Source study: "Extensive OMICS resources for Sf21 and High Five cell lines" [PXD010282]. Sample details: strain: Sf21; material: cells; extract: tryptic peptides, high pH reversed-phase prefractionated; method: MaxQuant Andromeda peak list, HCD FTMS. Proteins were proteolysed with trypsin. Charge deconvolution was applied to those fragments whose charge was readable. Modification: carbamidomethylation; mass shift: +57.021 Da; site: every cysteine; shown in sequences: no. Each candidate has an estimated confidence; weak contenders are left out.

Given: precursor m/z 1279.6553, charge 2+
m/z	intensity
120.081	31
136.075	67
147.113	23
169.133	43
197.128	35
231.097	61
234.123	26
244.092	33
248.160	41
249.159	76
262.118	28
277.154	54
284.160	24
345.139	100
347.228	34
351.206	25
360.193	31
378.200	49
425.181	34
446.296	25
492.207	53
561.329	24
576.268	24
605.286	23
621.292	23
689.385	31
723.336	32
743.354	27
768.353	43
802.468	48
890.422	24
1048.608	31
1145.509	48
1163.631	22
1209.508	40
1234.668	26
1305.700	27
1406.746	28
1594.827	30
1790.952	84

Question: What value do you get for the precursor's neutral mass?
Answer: That works out to 2557.296 Da: (m/z − 1.00728) × 2.

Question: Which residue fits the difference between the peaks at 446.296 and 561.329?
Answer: The step is 115.033; aspartate (D) has residue mass 115.027 and matches it.

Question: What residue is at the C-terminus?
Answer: K = lysine.

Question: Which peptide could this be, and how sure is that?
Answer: YITENFPVSTTAADFVIQDVVTK (99%)

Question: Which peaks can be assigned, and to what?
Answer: {"y1": 147.113, "y2": 248.160, "y3": 347.228, "y4": 446.296, "y5": 561.329, "y6": 689.385, "y7": 802.468, "y9": 1048.608, "y10": 1163.631, "y11": 1234.668, "y12": 1305.700, "y13": 1406.746, "y15": 1594.827, "y17": 1790.952, "b2": 277.154, "b3": 378.200, "b5": 621.292, "b6": 768.353, "b3-H2O": 360.193, "a2": 249.159, "internal-PV-CO": 169.133, "internal-PV": 197.128, "internal-TE": 231.097, "internal-NF-CO": 234.123, "internal-EN": 244.092, "internal-NF": 262.118, "internal-PVS": 284.160, "internal-TEN": 345.139, "internal-TENF": 492.207, "immonium F": 120.081, "immonium Y": 136.075}

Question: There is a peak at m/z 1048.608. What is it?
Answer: Assignment for m/z 1048.608: y9, i.e. the last 9 residues (FVIQDVVTK), charge 1+.

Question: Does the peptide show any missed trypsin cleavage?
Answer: Count: 0.